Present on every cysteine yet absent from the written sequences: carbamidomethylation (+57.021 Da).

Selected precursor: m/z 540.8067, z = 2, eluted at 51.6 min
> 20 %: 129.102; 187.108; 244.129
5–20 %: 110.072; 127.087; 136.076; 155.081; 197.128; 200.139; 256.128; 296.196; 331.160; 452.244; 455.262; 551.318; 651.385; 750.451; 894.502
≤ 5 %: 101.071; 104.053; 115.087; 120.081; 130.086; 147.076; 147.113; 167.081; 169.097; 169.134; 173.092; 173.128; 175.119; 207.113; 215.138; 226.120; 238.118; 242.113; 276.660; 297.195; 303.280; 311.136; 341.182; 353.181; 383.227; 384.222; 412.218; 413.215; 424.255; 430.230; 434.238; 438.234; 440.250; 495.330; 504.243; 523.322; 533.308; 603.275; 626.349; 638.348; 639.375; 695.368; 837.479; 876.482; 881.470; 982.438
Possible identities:
- AKPSAPVVSGPA (confidence 99%)
Mods: none | Elemental formula: C48H81N13O15 | Theoretical neutral mass: 1079.5975 Da | Matched intensity: 70% | Measured neutral mass: 1079.599 Da | Specificity: one end was not made by the enzyme | Residues the ladder does not order: A1-K2, P11-A12
Fragment annotation: {"187.108": "y2", "244.129": "y3", "331.160": "y4", "430.230": "y5", "626.349": "y7", "881.470": "y10", "200.139": "b2", "297.195": "b3", "384.222": "b4", "455.262": "b5", "276.660": "b6++", "651.385": "b7", "750.451": "b8", "837.479": "b9", "894.502": "b10", "169.097": "y2-H2O", "226.120": "y3-H2O", "412.218": "y5-H2O", "438.234": "b5-NH3", "876.482": "b10-H2O", "127.087": "int(GP-CO)", "155.081": "int(GP)", "169.134": "int(PV-CO)", "197.128": "int(PV)", "238.118": "int(PSA-H2O)", "242.113": "int(SGP)", "256.128": "int(PSA)", "296.196": "int(PVV)", "341.182": "int(VSGP)", "353.181": "int(PSAP)", "383.227": "int(PVVS)", "440.250": "int(PVVSG)", "551.318": "int(PSAPVV)"}

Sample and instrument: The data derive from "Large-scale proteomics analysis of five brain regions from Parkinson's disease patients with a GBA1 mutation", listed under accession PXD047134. Biological source: Homo sapiens. Sample conditions: material: brain tissue; clinical group: idiopathic Parkinson's disease. Protein cleavage by trypsin. Acquisition: HCD on Q Exactive HF.